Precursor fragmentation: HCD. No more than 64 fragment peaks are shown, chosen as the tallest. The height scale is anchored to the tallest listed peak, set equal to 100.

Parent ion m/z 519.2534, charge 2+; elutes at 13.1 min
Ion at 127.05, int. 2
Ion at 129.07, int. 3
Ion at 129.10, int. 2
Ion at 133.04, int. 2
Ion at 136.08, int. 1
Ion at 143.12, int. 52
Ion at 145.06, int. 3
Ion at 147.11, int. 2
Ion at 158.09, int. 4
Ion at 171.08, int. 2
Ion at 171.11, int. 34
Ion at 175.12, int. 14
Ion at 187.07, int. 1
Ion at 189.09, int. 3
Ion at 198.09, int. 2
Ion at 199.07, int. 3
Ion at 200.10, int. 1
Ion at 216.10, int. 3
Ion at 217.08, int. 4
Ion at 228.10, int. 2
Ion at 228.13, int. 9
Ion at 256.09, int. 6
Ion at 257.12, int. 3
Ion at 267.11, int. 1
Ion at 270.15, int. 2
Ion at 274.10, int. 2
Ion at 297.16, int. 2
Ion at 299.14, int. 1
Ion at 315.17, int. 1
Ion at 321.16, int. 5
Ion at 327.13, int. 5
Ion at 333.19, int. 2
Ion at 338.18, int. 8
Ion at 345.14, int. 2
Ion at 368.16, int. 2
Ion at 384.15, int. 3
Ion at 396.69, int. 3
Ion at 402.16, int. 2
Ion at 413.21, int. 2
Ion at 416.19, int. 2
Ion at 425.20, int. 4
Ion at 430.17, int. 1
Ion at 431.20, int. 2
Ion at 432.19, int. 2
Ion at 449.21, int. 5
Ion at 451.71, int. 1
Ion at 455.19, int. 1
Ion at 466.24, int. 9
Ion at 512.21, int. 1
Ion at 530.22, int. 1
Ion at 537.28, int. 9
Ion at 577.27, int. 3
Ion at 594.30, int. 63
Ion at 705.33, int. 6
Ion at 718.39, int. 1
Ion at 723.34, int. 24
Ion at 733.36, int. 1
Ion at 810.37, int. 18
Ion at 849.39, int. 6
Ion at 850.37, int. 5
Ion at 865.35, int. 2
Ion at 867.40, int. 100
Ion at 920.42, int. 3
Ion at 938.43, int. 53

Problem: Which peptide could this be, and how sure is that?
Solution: VAGSEGAQYR
Posterior probability: 99%

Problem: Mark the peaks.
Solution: 127.05 = int. GS-H2O; 129.07 = int. AG; 136.08 = imm Y; 143.12 = a2+; 145.06 = int. GS; 158.09 = y1-NH3+; 171.11 = b2+; 175.12 = y1+; 187.07 = int. EG; 189.09 = int. SE-CO; 198.09 = int. AGS-H2O; 199.07 = int. SE-H2O; 200.10 = int. AQ; 216.10 = int. AGS; 217.08 = int. SE; 228.13 = b3+; 256.09 = int. GSE-H2O; 257.12 = int. GAQ; 274.10 = int. GSE; 297.16 = b4-H2O+; 315.17 = b4+; 321.16 = y2-NH3+; 338.18 = y2+; 345.14 = int. AGSE; 396.69 = y7-H2O++; 425.20 = y8-H2O++; 449.21 = y3-NH3+; 466.24 = y3+; 537.28 = y4+; 577.27 = y5-NH3+; 594.30 = y5+; 705.33 = y6-H2O+; 723.34 = y6+; 810.37 = y7+; 849.39 = y8-H2O+; 850.37 = y8-NH3+; 867.40 = y8+; 920.42 = y9-H2O+; 938.43 = y9+

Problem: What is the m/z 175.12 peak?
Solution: m/z 175.12 is due to y1+, that is, the last residue (R), charge 1+.